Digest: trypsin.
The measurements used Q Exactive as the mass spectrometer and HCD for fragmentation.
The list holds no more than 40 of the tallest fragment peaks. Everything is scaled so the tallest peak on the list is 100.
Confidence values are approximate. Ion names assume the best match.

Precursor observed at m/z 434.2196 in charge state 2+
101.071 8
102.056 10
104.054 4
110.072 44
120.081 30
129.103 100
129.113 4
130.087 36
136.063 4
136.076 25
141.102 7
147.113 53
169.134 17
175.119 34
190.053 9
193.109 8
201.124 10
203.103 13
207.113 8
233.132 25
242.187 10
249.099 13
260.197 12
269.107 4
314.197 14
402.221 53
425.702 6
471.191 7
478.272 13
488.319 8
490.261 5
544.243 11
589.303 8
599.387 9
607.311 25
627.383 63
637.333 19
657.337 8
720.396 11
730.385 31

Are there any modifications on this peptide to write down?
Yes, it has oxidation on M1.

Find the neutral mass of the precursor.
866.425 Da, obtained as 2 × (m/z − 1.00728).

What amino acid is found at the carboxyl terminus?
K, that is, lysine.

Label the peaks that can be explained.
147.113 -> y1 +K | 260.197 -> y2 +I | 478.272 -> y4 +SM | 607.311 -> y5 +E | 720.396 -> y6 +L | 129.103 -> y1-H2O | 130.087 -> y1-NH3 | 242.187 -> y2-H2O | 589.303 -> y5-H2O | 544.243 -> b5-CH4SO | 233.132 -> a2 | 402.221 -> prec-CH4SO²⁺ | 425.702 -> prec-NH3²⁺ | 102.056 -> immonium E | 104.054 -> immonium M

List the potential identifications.
M(ox)LESMIK
Confidence in the match: 0.99

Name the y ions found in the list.
y1, y2, y4, y5 and y6.